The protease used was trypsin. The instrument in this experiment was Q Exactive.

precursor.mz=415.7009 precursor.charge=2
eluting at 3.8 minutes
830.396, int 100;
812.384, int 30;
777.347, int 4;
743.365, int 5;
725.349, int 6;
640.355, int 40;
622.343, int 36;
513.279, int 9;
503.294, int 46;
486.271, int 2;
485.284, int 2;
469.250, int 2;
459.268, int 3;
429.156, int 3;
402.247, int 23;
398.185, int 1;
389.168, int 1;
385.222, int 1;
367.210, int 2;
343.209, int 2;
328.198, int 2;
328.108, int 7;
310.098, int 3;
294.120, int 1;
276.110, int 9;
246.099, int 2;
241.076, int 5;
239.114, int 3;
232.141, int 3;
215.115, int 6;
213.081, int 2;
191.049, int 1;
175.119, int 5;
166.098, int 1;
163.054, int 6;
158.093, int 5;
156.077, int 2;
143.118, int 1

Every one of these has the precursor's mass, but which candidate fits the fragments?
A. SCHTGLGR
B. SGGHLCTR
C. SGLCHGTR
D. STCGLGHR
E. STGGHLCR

SCHTGLGR (A).

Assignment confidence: very strong
Annotation:
* 175.119 = y1
* 232.141 = y2
* 402.247 = y4
* 503.294 = y5
* 640.355 = y6
* 743.365 = y7
* 191.049 = b2
* 328.108 = b3
* 429.156 = b4
* 158.093 = y1-17
* 215.115 = y2-17
* 328.198 = y3-17
* 385.222 = y4-17
* 485.284 = y5-18
* 486.271 = y5-17
* 622.343 = y6-18
* 725.349 = y7-18
* 310.098 = b3-18
* 163.054 = a2
* 830.396 = precursor
* 213.081 = internal CH-28
* 239.114 = internal HT
* 241.076 = internal CH